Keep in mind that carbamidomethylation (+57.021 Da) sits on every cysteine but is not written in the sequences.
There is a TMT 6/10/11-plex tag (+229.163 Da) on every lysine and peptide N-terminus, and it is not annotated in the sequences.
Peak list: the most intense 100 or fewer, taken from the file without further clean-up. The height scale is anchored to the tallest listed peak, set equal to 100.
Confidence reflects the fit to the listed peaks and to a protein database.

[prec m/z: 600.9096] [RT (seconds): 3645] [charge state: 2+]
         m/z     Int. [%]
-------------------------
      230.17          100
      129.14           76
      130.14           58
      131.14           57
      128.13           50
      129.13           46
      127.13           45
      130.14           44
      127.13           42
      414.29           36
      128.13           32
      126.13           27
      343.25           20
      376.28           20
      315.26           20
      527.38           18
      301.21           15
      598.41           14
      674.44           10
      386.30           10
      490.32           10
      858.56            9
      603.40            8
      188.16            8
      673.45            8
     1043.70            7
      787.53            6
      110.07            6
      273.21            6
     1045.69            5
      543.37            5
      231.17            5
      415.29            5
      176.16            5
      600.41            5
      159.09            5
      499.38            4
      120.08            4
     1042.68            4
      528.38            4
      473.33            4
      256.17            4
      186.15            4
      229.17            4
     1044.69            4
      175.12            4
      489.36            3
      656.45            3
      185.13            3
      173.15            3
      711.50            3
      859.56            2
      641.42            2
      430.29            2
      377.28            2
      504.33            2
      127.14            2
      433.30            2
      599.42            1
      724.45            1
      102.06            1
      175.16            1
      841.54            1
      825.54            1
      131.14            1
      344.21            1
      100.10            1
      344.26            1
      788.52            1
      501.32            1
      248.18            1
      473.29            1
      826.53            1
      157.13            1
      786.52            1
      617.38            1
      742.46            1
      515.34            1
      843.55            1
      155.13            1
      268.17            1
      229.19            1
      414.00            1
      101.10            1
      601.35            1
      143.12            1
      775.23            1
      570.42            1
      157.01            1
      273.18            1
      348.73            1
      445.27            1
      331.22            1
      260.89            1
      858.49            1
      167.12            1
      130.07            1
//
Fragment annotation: 126.13: tag reporter; 127.13: tag reporter; 127.13: tag reporter; 127.14: tag reporter; 128.13: tag reporter; 128.13: tag reporter; 129.13: tag reporter; 129.14: tag reporter; 130.14: tag reporter; 130.14: tag reporter; 131.14: tag reporter; 131.14: tag reporter; 157.13: internal-AL-CO; 185.13: internal-AL; 230.17: intact tag; 231.17: intact tag iso1; 256.17: internal-ALA; 315.26: a(1); 343.25: b(1); 344.26: b(1) iso1; 376.28: y(1); 377.28: y(1) iso1; 386.30: a(2); 414.29: b(2); 415.29: b(2) iso1; 473.29: y(2)-NH3; 490.32: y(2); 499.38: a(3); 527.38: b(3); 528.38: b(3) iso1; 570.42: a(4); 598.41: b(4); 599.42: b(4) iso1; 603.40: y(3); 674.44: y(4); 711.50: b(5); 787.53: y(5); 788.52: y(5) iso1; 825.54: b(6); 841.54: y(6)-NH3; 858.56: y(6); 859.56: y(6) iso1
Best hit: IALALNK
How sure: weak
Runners-up: LALALNK - weak
Mass alone cannot separate the I and L versions.

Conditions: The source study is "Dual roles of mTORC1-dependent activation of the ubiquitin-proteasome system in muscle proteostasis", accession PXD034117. The sample originates from Mus musculus. Conditions of this sample: material: skeletal muscle. Enzyme: trypsin. Measurements were performed with Q Exactive HF as the instrument.